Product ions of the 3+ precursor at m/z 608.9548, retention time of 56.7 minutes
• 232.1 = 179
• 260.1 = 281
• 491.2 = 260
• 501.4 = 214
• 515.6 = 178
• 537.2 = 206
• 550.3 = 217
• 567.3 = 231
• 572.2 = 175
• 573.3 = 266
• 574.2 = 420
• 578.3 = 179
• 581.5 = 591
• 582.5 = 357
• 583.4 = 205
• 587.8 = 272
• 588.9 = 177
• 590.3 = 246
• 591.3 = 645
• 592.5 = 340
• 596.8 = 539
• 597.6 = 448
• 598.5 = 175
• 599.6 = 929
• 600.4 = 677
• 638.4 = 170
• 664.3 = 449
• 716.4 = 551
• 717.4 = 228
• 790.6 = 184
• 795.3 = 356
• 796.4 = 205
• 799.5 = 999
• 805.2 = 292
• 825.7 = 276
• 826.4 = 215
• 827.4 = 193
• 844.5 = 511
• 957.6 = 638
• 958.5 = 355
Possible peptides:
* KVPAC[Carbamidomethyl]NSSWMNDFIR [very high]
Formula: C79H121N23O23S2
Precursor mass error: -1.2 ppm
Share of listed intensity explained: 33%
Bonds covered: 7 of 14
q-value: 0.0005
Order taken from the database: K1-V2, P3-N6, D12-I14
Fragment matches: {"y7++": 491.2, "b9++": 515.6, "y4": 550.3, "b10-H2O++": 572.2, "y9++": 578.3, "b10++": 581.5, "b11++": 638.4, "y5": 664.3, "y6": 795.3, "y6 iso1": 796.4, "y13++": 799.5, "b14++": 825.7, "b8": 844.5}

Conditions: Digestion: trypsin. Acquired with CID fragmentation. MS2 resolution: low (0.5 m/z tolerance).